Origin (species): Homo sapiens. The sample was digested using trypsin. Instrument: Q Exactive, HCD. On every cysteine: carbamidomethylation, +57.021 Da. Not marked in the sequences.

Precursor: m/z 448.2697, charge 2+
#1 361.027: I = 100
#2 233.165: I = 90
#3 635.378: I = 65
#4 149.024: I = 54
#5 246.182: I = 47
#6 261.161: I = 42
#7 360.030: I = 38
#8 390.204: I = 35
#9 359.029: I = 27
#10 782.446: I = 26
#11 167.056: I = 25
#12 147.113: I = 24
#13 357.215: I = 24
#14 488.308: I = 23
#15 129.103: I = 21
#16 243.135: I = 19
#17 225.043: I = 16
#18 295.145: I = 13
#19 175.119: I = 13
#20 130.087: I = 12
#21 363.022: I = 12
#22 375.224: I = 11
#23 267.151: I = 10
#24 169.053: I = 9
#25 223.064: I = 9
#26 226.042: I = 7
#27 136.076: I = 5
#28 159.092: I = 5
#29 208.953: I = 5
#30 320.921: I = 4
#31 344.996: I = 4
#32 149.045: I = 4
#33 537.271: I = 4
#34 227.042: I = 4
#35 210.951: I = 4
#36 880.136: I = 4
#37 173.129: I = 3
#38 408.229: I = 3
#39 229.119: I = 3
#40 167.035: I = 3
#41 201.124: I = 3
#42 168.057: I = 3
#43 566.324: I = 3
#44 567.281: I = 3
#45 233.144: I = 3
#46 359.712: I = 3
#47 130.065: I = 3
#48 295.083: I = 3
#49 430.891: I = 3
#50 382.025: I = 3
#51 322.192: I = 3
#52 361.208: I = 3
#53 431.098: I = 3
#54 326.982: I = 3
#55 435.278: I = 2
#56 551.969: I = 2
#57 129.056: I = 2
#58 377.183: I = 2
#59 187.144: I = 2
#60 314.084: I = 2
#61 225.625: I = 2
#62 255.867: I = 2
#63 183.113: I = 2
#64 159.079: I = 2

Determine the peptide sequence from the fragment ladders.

For precursor m/z 448.2697 and charge 2+: neutral mass 894.525 Da.

From a start of water plus a proton (19.018), the y ions read from the C-terminal end:
y1 147.113: +128.095 = K
y2 246.182: +99.069 = V
y3 375.224: +129.042 = possibly E
y4 488.308: +113.084 = L/I
y5 635.378: +147.070 = F
y6 782.446: +147.068 = F
Step from the final y ion to the whole peptide (MH+): 113.09 = L/I

b series, N-terminal residue first, counted from a proton (1.007):
b2 261.161: +260.154 = a gap, perhaps F + L/I
b3 408.229: +147.068 = F

From these steps alone: LFFL<gap 129.042>VK. Read L as L or I.

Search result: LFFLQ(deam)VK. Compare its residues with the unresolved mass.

Q(deam) accounts for the 129.042 gap (calc. 129.043).
The peptide's calculated mass is 894.521 Da.

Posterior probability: 99%
Fragment assignments:
- 147.113: y(1) +K
- 246.182: y(2) +V
- 375.224: y(3) +Q(deam)
- 488.308: y(4) +L
- 635.378: y(5) +F
- 782.446: y(6) +F
- 261.161: b(2) +LF
- 408.229: b(3) +F
- 129.103: y(1)-H2O
- 130.087: y(1)-NH3
- 357.215: y(3)-H2O
- 233.165: a(2)
- 390.204: internal FLQ(deam)
- 537.271: internal FFLQ(deam)